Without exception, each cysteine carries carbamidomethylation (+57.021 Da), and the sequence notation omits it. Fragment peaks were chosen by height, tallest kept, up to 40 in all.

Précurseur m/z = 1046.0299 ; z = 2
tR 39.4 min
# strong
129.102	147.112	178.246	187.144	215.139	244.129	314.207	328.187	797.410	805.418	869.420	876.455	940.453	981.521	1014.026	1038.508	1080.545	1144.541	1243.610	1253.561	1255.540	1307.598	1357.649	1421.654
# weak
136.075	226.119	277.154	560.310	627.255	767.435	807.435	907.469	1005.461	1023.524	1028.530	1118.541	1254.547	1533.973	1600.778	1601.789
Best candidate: TIVLDKNYGFAGGYNM[+15.9949]ALK [90%]
Intensity explained: 66% | Backbone bonds with an ion: 8 of 18 | Order taken from the database: T1-I2, L4-K6, G9-F10, G12-L18
Marked peaks: y1 147.112, y8 869.420, y9 940.453, y11 1144.541, y12 1307.598, y13 1421.654, b2 215.139, b3 314.207, y1-H2O 129.102, y8-CH4SO 805.418, y9-CH4SO 876.455, y10-CH4SO 1023.524, y11-CH4SO 1080.545, y12-CH4SO 1243.610, y13-CH4SO 1357.649, y15-CH4SO 1600.778, b7-NH3 767.435, a2 187.144, p-CH4SO^2 1014.026, internal VLD 328.187, immonium Y 136.075, y15-CH4SO M+1 1601.789

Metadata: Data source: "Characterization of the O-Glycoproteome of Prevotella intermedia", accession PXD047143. Material from Prevotella intermedia ATCC 25611 = DSM 20706 was analysed. The sample: strain: ATCC 25611. Digestion: trypsin. The peptides were measured on Orbitrap Fusion Lumos.